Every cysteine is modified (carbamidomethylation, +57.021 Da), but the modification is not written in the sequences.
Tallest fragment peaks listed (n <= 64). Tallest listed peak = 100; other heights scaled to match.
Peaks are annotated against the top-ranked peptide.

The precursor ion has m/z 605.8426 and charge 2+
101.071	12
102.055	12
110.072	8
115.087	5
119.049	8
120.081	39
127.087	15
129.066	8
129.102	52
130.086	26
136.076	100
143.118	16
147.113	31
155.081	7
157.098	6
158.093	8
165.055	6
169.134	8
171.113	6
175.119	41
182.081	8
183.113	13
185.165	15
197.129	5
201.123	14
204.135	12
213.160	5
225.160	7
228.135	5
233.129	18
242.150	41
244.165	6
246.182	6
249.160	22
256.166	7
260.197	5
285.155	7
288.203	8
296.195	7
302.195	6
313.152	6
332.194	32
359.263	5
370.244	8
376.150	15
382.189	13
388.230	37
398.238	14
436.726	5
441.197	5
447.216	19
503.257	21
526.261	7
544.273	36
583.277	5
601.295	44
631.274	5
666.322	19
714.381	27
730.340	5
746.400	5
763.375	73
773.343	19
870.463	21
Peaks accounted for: 147.113 y1, 204.135 y2, 332.194 y4, 447.216 y5, 544.273 y6, 601.295 y7, 714.381 y8, 870.463 y10, 129.066 b2, 242.150 b3, 398.238 b5, 129.102 y1-H2O, 130.086 y1-NH3, 101.071 a2, 370.244 a5, 256.166 internal-VGV
Sequences that fit:
* AGIVGVIGPN(deam)GAGK | 0.98
Modified residues: deamidation on N10; Matched intensity: 36%; Backbone bonds with an ion: 11 of 13; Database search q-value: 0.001; From protein: ABC transporter domain-containing protein (PHATRDRAFT_41857, B7FUW2); Observed mass: 1209.671 Da

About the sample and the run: The sample was sourced from Phaeodactylum tricornutum. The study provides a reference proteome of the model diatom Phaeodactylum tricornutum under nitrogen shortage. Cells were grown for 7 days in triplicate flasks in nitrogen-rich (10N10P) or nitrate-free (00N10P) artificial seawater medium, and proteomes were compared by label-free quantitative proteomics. Protein cleavage by trypsin. Instrument: Q Exactive HF, HCD.